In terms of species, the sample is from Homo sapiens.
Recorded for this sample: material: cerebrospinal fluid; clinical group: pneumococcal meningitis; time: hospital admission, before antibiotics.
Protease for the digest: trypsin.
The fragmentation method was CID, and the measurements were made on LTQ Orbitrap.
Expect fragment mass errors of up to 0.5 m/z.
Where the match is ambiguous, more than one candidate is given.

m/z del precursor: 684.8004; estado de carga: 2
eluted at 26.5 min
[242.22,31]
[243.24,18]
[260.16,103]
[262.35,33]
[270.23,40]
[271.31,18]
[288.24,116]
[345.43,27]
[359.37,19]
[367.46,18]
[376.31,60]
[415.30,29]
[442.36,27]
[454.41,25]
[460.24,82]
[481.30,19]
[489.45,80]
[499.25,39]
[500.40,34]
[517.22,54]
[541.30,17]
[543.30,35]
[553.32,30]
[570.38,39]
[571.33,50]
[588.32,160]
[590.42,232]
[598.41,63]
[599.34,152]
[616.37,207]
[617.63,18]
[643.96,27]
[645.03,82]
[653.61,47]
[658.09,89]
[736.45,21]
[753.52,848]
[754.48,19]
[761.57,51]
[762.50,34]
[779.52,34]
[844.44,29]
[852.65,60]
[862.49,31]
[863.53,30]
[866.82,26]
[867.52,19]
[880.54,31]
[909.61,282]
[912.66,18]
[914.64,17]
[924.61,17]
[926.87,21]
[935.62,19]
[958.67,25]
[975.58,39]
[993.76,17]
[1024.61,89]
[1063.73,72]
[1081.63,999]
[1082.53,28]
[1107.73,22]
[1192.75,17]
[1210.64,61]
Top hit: [Carbamidomethyl]-TEGDGVYTLNDK
Estimated confidence: possible, 45%
Other candidates: TE[Carbamidomethyl]GDGVYTLNDK, unlikely, 25%
Too few site-determining ions to place the modification firmly.
Ion assignments (top candidate): 260.16 is a2; 262.35 is y2; 270.23 is b2-H2O; 288.24 is b2; 376.31 is y3; 442.36 is b4-H2O; 460.24 is b4; 489.45 is y4; 499.25 is b5-H2O; 517.22 is b5; 588.32 is a6; 590.42 is y5; 598.41 is b6-H2O; 599.34 is b6-NH3; 616.37 is b6; 736.45 is y6-NH3; 753.52 is y6; 754.48 is y6 M+1; 761.57 is b7-H2O; 779.52 is b7; 852.65 is y7; 862.49 is b8-H2O; 880.54 is b8; 909.61 is y8; 975.58 is b9-H2O; 1024.61 is y9; 1063.73 is y10-H2O; 1081.63 is y10; 1082.53 is y10 M+1; 1107.73 is b10; 1210.64 is y11